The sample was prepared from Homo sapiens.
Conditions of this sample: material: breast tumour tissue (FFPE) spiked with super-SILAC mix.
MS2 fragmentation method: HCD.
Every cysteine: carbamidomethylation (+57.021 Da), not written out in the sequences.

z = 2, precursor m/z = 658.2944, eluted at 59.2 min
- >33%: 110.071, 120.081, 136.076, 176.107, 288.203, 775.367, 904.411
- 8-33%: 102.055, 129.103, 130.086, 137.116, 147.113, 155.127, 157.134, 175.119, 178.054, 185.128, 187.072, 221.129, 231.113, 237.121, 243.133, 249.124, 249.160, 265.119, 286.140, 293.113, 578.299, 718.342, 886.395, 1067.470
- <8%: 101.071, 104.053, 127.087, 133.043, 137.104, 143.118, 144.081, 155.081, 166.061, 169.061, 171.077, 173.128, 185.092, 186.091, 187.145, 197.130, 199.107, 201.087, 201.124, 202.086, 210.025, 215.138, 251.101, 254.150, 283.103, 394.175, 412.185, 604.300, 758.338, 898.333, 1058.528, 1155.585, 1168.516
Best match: FTYEGNSNDIR
Reliability: probable
PTMs: none; Molecular formula: C56H82N16O21; Error: -7.4 ppm; From protein: Drebrin-like protein (DBNL, Q9UJU6); Order not fixed by the main ion series: S7-D9
Assigned peaks:
y1	175.119
y2	288.203
y5	604.300
y6	718.342
y7	775.367
y8	904.411
y9	1067.470
y10	1168.516
b2	249.124
b3	412.185
y7-NH3	758.338
y8-H2O	886.395
b2-H2O	231.113
b3-H2O	394.175
a2	221.129
int EG-H2O	169.061
int EG	187.072
int TY-CO	237.121
int TY	265.119
int YE	293.113
E immonium	102.055
F immonium	120.081
Y immonium	136.076